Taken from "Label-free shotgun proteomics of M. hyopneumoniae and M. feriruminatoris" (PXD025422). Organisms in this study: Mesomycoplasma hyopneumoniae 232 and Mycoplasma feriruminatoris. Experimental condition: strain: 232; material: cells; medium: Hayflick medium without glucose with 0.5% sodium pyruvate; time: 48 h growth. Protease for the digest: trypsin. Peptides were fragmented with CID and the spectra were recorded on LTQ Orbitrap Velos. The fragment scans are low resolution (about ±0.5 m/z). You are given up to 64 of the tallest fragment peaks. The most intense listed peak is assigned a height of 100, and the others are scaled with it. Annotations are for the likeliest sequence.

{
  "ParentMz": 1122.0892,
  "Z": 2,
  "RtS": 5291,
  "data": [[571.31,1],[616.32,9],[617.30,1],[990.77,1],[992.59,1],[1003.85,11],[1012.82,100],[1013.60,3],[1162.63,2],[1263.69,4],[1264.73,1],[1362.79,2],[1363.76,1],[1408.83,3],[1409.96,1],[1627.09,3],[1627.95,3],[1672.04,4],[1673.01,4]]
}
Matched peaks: 616.32 -> y6 | 992.59 -> y9 +NYV | 1162.63 -> y11 +GL | 1263.69 -> y12 +T | 1362.79 -> y13 +V | 1672.04 -> y16 +PVI | 1012.82 -> y20++ | 571.31 -> b6 | 1627.09 -> b16 | 1003.85 -> y20-H2O++ | 617.30 -> y6 13C | 1264.73 -> y12 13C | 1363.76 -> y13 13C | 1627.95 -> b16 13C | 1673.01 -> y16 13C
Best match: FAPPGTPVIVTGLNYVPEAGDK picked at isotope +1 - strong, 85%
Chemical formula: C104H160N24O31; Calculated mass: 2241.1681 Da; Matched intensity: 95%; Organism: Mesomycoplasma hyopneumoniae